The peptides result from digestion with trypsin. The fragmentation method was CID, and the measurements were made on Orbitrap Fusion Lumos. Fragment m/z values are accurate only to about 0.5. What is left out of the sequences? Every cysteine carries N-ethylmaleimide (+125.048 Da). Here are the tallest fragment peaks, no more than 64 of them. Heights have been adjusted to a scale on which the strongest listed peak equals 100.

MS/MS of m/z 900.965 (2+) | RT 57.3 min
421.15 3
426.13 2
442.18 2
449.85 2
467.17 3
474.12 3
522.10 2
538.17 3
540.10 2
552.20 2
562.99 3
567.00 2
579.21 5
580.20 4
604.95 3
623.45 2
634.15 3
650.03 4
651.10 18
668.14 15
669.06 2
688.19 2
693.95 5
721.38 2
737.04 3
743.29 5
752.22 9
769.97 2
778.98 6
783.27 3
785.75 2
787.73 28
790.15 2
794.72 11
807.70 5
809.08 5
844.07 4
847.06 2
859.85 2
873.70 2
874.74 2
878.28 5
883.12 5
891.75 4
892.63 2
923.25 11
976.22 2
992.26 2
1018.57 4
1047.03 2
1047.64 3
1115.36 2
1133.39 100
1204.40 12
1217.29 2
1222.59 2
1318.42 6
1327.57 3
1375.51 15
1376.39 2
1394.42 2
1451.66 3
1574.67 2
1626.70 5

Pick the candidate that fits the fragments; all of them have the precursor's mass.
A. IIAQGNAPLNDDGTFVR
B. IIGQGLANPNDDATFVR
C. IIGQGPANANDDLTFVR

Answer: A
The number of matched b and y ions is 22 for A, 6 for B and 6 for C.

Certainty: near certain, 99%
Ions assigned:
y10: 1133.39
y15++: 787.73
b7-NH3: 651.10
b7: 668.14
y13: 1375.51
y11: 1204.40
y8: 923.25
y14++: 752.22
y12: 1318.42
y7: 809.08
b16: 1626.70
b9: 878.28
b7-H2O: 650.03
p-H2O++: 891.75
y3: 421.15
b12: 1222.59
y4: 522.10
y13++: 688.19
b10: 992.26
y15: 1574.67
y13 isotope: 1376.39
b7 isotope: 669.06
y10-H2O: 1115.36
b4: 426.13